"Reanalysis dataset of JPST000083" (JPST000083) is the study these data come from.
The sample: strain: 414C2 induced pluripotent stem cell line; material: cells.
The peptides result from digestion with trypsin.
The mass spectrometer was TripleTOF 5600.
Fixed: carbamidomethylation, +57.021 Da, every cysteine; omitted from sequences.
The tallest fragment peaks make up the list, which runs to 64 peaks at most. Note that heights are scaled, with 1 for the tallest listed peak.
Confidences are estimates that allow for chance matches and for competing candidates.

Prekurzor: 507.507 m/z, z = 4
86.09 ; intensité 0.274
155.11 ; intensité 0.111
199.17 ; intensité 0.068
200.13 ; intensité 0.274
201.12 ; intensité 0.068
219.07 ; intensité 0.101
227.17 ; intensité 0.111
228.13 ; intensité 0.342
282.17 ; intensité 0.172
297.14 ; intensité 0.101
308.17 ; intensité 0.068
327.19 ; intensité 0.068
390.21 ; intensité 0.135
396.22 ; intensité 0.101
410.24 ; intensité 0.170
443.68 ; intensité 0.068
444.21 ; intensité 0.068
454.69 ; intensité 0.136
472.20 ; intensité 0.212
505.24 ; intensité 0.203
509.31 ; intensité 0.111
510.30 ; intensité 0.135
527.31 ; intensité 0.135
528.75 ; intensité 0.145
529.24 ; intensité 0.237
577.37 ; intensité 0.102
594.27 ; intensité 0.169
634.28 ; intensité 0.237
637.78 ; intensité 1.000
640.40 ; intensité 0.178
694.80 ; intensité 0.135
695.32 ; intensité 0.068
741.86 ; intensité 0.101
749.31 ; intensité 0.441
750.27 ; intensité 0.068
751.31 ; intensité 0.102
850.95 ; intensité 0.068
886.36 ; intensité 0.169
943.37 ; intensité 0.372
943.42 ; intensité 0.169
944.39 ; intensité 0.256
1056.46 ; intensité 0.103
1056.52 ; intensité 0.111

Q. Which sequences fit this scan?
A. NIVSLLLSMLGHDEDNTR
Confidence in the match: 99%

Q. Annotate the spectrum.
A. y11²⁺ at 637.78, y6 at 749.31, y8 at 943.37, y5 at 634.28, y8²⁺ at 472.20, y4 at 505.24, b6 at 640.40, y10²⁺ at 594.27, y7 at 886.36, y9²⁺ at 528.75, y3 at 390.21, b5-NH3 at 510.30, b5 at 527.31, b5-H2O at 509.31, y9 at 1056.46, b4-H2O at 396.22, y13-H2O²⁺ at 741.86, internal-LGH at 308.17, y7²⁺ at 443.68

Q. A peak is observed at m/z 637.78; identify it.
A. The peak at m/z 637.78 is assigned to y11²⁺, which represents the last 11 residues (SMLGHDEDNTR), charge 2+.

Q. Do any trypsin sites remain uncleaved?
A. No.

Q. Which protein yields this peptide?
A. Stalled ribosome sensor GCN1 (GCN1, Q92616), residues 2426 to 2443.

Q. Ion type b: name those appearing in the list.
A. b5 and b6.